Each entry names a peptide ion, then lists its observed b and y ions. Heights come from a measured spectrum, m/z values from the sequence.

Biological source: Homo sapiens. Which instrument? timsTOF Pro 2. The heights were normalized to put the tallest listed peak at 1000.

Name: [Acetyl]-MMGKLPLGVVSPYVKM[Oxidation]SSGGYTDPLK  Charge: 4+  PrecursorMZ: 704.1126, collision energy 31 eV
700.352	1000 b6+
1162.614	568 y22++
895.474	558 b16++
699.850	448 y13++
1106.072	404 y21++
490.215	372 b4+
586.269	355 y11++
937.463	333 y9+
603.299	268 b5+
922.959	246 y17++
829.908	180 y15++
813.436	148 b7+

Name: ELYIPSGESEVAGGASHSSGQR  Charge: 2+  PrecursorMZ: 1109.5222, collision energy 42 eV
360.199	1000 y3+
406.197	846 b3+
519.281	815 b4+
1014.471	354 y11+
943.434	323 y10+

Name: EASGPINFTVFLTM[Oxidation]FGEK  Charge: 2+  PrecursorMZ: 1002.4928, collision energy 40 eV
816.389	1000 b8+
917.436	964 b9+
1377.705	839 b13+
442.193	714 b5+
1016.505	714 b10+
669.320	482 b7+
728.328	411 y6+
555.277	393 b6+
841.412	179 y7+
1449.708	179 y12+

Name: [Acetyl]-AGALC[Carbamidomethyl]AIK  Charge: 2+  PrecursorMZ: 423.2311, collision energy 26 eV
515.228	1000 b5+
586.265	809 b6+
732.407	314 y7+
260.197	263 y2+
491.265	186 y4+
699.349	180 b7+
355.198	175 b4+
604.349	119 y5+

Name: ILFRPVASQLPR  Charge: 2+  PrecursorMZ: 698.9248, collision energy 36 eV
867.505	1000 y8+
770.452	650 y7+
374.244	622 b3+
227.175	543 b2+
600.346	534 y5+
385.256	485 y3+
1012.594	466 b9+
1023.606	447 y9+
797.503	437 b7+
530.345	369 b4+
1125.678	330 b10+
726.466	262 b6+
513.314	223 y4+
272.172	214 y2+
884.535	214 b8+

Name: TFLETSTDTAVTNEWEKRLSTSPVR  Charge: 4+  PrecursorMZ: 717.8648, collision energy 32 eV
901.481	1000 y15++
851.947	683 y14++
1045.037	658 y18++
249.123	633 b2+
895.404	442 b8+
937.000	442 y16++
744.402	433 y12++
987.524	425 y17++
491.250	383 b4+
801.423	358 y13++
1189.601	333 y21++

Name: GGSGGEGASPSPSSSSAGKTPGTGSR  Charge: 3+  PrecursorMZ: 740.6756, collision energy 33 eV
888.430	1000 y20++
780.884	635 y17++
660.258	545 b9+
824.400	461 y18++
1009.972	421 y23++
844.343	416 b11+
573.226	410 b8+
981.462	382 y22++
502.189	376 b7+
259.104	348 b4+
859.919	343 y19++
688.842	292 y15++
675.342	275 y7+
574.294	253 y6+
757.311	242 b10+
952.951	185 y21++
477.242	163 y5+
1463.708	163 y16+
445.168	157 b6+
1018.528	146 y11+
803.437	79 y8+

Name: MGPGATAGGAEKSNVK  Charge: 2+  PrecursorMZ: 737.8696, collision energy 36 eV
1028.483	1000 b12+
960.511	839 y10+
643.287	785 b8+
889.474	785 y9+
286.122	731 b3+
771.345	709 b10+
900.388	677 b11+
343.143	645 b4+
1132.596	645 y12+
775.431	634 y7+
515.228	602 b6+
360.224	570 y3+
447.256	559 y4+
586.265	538 b7+
246.181	527 y2+
1115.515	516 b13+
1061.559	473 y11+
575.351	441 y5+
704.394	419 y6+
414.181	376 b5+
1189.617	118 y13+
1343.691	118 y15+
832.452	108 y8+
1286.670	108 y14+

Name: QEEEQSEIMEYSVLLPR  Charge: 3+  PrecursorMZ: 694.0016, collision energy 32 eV
597.408	1000 y5+
385.256	644 y3+
516.194	408 b4+
847.504	379 y7+
684.440	356 y6+
973.411	356 b8+
554.297	351 y9++
731.284	339 b6+
1233.494	322 b10+
258.108	270 b2+
1107.587	270 y9+
976.546	264 y8+
424.255	236 y7++
498.340	218 y4+
860.327	218 b7+
1396.557	207 b11+
644.252	138 b5+
1220.671	126 y10+
272.172	121 y2+
1104.451	115 b9+

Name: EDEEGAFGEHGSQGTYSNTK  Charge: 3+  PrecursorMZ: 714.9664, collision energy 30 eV
820.869	1000 y16++
756.839	888 y14++
385.688	408 y7++
770.368	334 y7+
493.233	288 y9++
885.390	282 y17++
949.911	271 y18++
449.717	247 y8++
590.273	225 y11++
792.358	214 y15++
1007.425	211 y19++
374.119	208 b3+
683.305	203 y13++
654.794	184 y12++
449.235	173 y4+
503.162	170 b4+
362.203	159 y3+
687.266	145 b13++
713.346	142 y6+
1042.480	129 y10+
612.299	115 y5+
623.236	110 b12++
778.289	82 b7+
1179.539	82 y11+
964.353	68 b9+
898.427	66 y8+
985.458	66 y9+
631.221	63 b6+
560.183	30 b5+

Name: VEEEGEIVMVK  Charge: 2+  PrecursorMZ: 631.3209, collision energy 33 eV
476.290	1000 y4+
246.181	786 y2+
775.438	616 y7+
786.352	607 b7+
1033.523	571 y9+
673.268	562 b6+
885.420	518 b8+
229.118	438 b2+
718.417	402 y6+
589.374	357 y5+
904.481	357 y8+
358.161	277 b3+
377.222	241 y3+
1162.566	116 y10+

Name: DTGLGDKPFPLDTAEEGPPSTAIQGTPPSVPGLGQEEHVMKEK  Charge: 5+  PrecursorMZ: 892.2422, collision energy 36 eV
779.375	1000 b15++
982.001	930 y18++
931.477	893 y17++
1074.541	791 y20++
1010.512	613 y19++
872.407	575 b17++
843.896	538 b16++
571.298	527 b11++
387.187	489 b4+
274.103	484 b3+
1012.976	473 b20++
1248.100	473 b25++
692.848	452 y12++
882.951	441 y16++
628.812	409 b12++
741.375	398 y13++
1155.560	387 b23++
514.756	382 b10++
1141.589	365 b11+
900.461	360 y7+
1166.602	344 y22++
1557.743	328 b15+
664.337	285 y11++
1217.126	285 y23++
1256.616	285 b12+
679.335	280 b13++
1298.624	280 b26++
687.331	263 b7+
1309.168	263 y25++
931.452	247 b9+
1260.642	247 y24++
714.854	231 b14++
1029.503	220 y8+
559.236	215 b6+
920.934	204 b18++
1219.590	183 b24++
771.418	172 y6+
1131.083	167 y21++
1099.018	156 b22++
1157.562	59 y9+
1357.663	59 b13+
1428.701	59 b14+
1481.742	54 y13+

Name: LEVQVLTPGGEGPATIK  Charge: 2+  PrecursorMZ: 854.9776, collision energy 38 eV
926.494	1000 y10+
569.329	488 b5+
783.461	451 b7+
1027.542	443 y11+
243.134	304 b2+
342.202	279 b3+
470.261	259 b4+
682.413	242 b6+
1140.626	214 y12+
772.420	181 y8+
260.197	161 y2+
937.535	148 b9+
829.441	145 y9+
1348.711	131 b14+
1367.753	120 y14+
529.334	106 y5+
1123.599	106 b11+
715.398	89 y7+
586.356	84 y6+
1239.694	75 y13+
880.514	59 b8+

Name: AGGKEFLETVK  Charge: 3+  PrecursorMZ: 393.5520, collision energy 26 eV
443.225	1000 b5+
703.377	958 b7+
497.284	948 y8++
246.181	938 y2+
476.271	906 y4+
832.420	802 b8+
736.424	750 y6+
589.356	740 y5+
865.467	708 y7+
590.293	646 b6+
554.306	490 y10++
347.229	229 y3+
993.562	104 y8+